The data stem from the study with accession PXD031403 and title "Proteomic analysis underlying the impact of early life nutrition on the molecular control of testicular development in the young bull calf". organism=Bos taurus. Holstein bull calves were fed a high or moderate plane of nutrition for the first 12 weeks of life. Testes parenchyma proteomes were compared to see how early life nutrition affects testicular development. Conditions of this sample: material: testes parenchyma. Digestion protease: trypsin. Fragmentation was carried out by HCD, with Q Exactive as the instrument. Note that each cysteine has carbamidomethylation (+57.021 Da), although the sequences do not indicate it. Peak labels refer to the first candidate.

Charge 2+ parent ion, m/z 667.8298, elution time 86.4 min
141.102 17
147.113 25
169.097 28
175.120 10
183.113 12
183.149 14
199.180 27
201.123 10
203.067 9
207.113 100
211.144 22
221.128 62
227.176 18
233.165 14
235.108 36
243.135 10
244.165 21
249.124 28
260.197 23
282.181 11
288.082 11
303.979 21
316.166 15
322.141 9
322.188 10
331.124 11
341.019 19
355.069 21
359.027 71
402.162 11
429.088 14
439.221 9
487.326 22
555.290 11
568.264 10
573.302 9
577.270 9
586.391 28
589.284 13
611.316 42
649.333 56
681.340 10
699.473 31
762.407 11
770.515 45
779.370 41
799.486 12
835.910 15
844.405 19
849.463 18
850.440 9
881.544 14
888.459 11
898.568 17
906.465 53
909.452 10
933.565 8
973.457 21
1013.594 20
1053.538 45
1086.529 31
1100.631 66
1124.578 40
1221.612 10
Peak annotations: 147.113 [y1] | 439.221 [y3] | 568.264 [y4] | 681.340 [y5] | 844.405 [y6] | 973.457 [y7] | 1086.529 [y8] | 249.124 [b2] | 221.128 [a2]
Best hit: TFLEYLEYEK [probable, 90%]
Calculated mass: 1333.6442 Da
Error: +0.6 ppm
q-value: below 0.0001
Protein's organism: Bos taurus
Precursor neutral mass: 1333.645 Da
Probably co-isolated: AYSDQAIVNLLK, charge 2, m/z 667.87; its peaks: 235.108 [b2] | 260.197 [y2] | 322.141 [b3] | 487.326 [y4] | 586.391 [y5] | 699.473 [y6] | 770.515 [y7] | 898.568 [y8] | 1013.594 [y9] | 1100.631 [y10]